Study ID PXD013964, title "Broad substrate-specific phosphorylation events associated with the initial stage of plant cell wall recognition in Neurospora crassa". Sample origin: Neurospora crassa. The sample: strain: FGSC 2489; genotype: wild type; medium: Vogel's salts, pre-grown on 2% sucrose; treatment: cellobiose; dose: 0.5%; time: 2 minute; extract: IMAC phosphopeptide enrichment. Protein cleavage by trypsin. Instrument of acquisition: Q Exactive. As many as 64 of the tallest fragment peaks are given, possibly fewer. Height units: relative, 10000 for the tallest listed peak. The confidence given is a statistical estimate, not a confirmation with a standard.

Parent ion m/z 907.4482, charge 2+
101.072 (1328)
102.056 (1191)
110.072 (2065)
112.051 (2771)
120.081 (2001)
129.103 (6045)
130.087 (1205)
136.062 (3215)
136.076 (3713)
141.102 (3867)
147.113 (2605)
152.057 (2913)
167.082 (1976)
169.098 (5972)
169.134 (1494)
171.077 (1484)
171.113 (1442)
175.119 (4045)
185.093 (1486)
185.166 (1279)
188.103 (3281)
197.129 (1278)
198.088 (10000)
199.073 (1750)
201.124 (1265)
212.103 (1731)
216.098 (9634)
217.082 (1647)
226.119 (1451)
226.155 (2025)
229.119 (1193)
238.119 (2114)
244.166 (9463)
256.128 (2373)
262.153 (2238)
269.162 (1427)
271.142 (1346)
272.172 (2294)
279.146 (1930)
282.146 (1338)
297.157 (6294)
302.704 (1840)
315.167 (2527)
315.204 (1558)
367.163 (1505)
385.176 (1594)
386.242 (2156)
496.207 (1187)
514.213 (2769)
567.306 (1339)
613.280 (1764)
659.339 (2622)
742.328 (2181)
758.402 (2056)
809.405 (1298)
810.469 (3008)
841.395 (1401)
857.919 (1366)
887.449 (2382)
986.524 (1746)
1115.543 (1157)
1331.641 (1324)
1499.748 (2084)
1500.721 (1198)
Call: NTVPASEEVEVSADAAPK (99%)
Chemical formula: C76H124N20O31; Calculated mass: 1812.8741 Da; Explained intensity: 51%; Cleavages seen: 11 of 17; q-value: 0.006; Protein: 40S ribosomal protein S12 (NCU06432, Q7RV74); Species: Neurospora crassa; Precursor neutral mass: 1812.882 Da; Termini: one end was not made by the enzyme; Stretches of unproven order: N1-T2, P4-A5, S6-E8, S12-D14
Peak assignments:
101.072 (1328) <unknown>
102.056 (1191) <Imm-E>
110.072 (2065) <unknown>
112.051 (2771) <unknown>
120.081 (2001) <unknown>
129.103 (6045) <y1-H2O+>
130.087 (1205) <y1-NH3+>
136.062 (3215) <unknown>
136.076 (3713) <unknown>
141.102 (3867) <unknown>
147.113 (2605) <y1+>
152.057 (2913) <unknown>
167.082 (1976) <unknown>
169.098 (5972) <unknown>
169.134 (1494) <unknown>
171.077 (1484) <unknown>
171.113 (1442) <unknown>
175.119 (4045) <unknown>
185.093 (1486) <unknown>
185.166 (1279) <unknown>
188.103 (3281) <a2+>
197.129 (1278) <unknown>
198.088 (10000) <b2-H2O+>
199.073 (1750) <b2-NH3+>
201.124 (1265) <unknown>
212.103 (1731) <unknown>
216.098 (9634) <b2+>
217.082 (1647) <unknown>
226.119 (1451) <unknown>
226.155 (2025) <y2-H2O+>
229.119 (1193) <unknown>
238.119 (2114) <internal PAS-H2O>
244.166 (9463) <y2+>
256.128 (2373) <internal PAS>
262.153 (2238) <unknown>
269.162 (1427) <unknown>
271.142 (1346) <unknown>
272.172 (2294) <unknown>
279.146 (1930) <unknown>
282.146 (1338) <unknown>
297.157 (6294) <b3-H2O+>
302.704 (1840) <unknown>
315.167 (2527) <b3+>
315.204 (1558) <y3+>
367.163 (1505) <unknown>
385.176 (1594) <unknown>
386.242 (2156) <y4+>
496.207 (1187) <unknown>
514.213 (2769) <internal PASEE>
567.306 (1339) <unknown>
613.280 (1764) <internal PASEEV>
659.339 (2622) <y7+>
742.328 (2181) <unknown>
758.402 (2056) <y8+>
809.405 (1298) <unknown>
810.469 (3008) <unknown>
841.395 (1401) <unknown>
857.919 (1366) <unknown>
887.449 (2382) <y9+>
986.524 (1746) <y10+>
1115.543 (1157) <unknown>
1331.641 (1324) <y13+>
1499.748 (2084) <y15+>
1500.721 (1198) <unknown>